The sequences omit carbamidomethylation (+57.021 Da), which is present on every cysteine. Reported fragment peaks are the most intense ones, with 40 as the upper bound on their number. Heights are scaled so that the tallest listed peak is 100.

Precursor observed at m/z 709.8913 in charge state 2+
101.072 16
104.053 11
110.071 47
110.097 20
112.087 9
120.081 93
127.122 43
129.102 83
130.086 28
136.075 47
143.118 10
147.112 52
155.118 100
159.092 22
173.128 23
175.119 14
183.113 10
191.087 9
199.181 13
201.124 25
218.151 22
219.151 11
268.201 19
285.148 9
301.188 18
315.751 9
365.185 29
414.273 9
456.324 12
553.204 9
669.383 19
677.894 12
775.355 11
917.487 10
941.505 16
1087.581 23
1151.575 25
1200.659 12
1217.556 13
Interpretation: [Delta:H(2)C(2)]-KLSFYYLIM[Oxidation]AK
Confidence: 85%
Calculated monoisotopic mass: 1417.7679 Da | Precursor error: +0.1 ppm | Matched intensity: 70% | Protein: Alpha-2-macroglobulin (A2M, P01023) | Location: 492-502 | Taxon: Homo sapiens | Stretches of unproven order: S3-F4, Y5-L7
Peak labels: 104.053 is immonium M, 120.081 is immonium F, 127.122 is a_1, 129.102 is y_1-H2O, 130.086 is y_1-NH3, 136.075 is immonium Y, 147.112 is y_1, 155.118 is b_1, 201.124 is y_2-NH3, 218.151 is y_2, 268.201 is b_2, 301.188 is y_3-CH4SO, 365.185 is y_3, 414.273 is y_4-CH4SO, 677.894 is precursor-CH4SO 2+, 917.487 is y_7, 941.505 is b_7, 1087.581 is y_9-CH4SO, 1151.575 is y_9, 1200.659 is y_10-CH4SO

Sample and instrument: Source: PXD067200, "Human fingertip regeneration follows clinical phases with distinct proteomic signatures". The sample was taken from Homo sapiens. Recorded for this sample: material: wound fluid; clinical group: fingertip amputation wound; treatment: silicone finger cap. Digest: trypsin. The mass spectrometer was Q Exactive HF.